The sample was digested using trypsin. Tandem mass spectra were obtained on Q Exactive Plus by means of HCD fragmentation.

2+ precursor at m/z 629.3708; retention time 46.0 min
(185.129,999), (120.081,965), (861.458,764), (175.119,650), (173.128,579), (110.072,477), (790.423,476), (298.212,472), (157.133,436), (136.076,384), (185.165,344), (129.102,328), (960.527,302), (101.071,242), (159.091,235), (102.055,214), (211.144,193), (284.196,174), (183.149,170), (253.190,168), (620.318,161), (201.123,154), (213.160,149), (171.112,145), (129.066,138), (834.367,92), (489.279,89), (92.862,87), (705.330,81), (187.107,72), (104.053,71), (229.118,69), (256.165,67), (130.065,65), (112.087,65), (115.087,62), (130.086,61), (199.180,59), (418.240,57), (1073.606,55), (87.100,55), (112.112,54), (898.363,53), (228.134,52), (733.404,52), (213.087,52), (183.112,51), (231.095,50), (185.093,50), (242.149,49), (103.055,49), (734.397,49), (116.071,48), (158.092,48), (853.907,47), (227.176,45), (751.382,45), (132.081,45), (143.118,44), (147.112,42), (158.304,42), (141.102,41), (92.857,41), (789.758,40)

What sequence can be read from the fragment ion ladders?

The 2+ precursor ion, m/z 629.3708, has neutral mass 1256.727 Da.

With water plus a proton (19.018) as the starting point, the y ladder from the C-terminus reads:
y1 175.119: +156.101 = R
y ion 418.240: +243.121 = maybe D + K, or R + S; order not shown
y ion 489.279: +71.039 = A
y ion 620.318: +131.039 = M
y ion 733.404: +113.086 = L/I
y ion 790.423: +57.019 = G
y ion 861.458: +71.035 = A
y ion 960.527: +99.069 = V
y ion 1073.606: +113.079 = L/I
From the last y ion up to MH+: 184.13 = maybe A + L/I; order not shown

Series: b; read from: N-terminus; start: a proton (1.007):
b2 185.129: +184.122 = maybe A + L/I; order not shown
b3 298.212: +113.083 = L/I

The steps fix [184.122]LVAGLMA[243.121]R, where a mass stands for residues that they leave open. L is written for L/I.

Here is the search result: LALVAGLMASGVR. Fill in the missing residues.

184.122 Da is LA, whose residues add up to 184.121.
243.121 Da is SGV, whose residues add up to 243.122.
Calculated mass 1256.727 Da; observed 1256.727 Da.

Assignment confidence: very high
Annotated peaks: AG-CO internal (101.071); Imm-M (104.053); Imm-R-NH3 (112.087); AG internal (129.066); VA-CO internal (143.118); a2 (157.133); y1-NH3 (158.092); VA internal (171.112); y1 (175.119); b2 (185.129); LV-CO internal (185.165); LV internal (213.160); VAG internal (228.134); AGL internal (242.149); ALV internal (284.196); b3 (298.212); y4 (418.240); y5 (489.279); y6 (620.318); y7 (733.404); y8 (790.423); y9 (861.458); y10 (960.527); y11 (1073.606)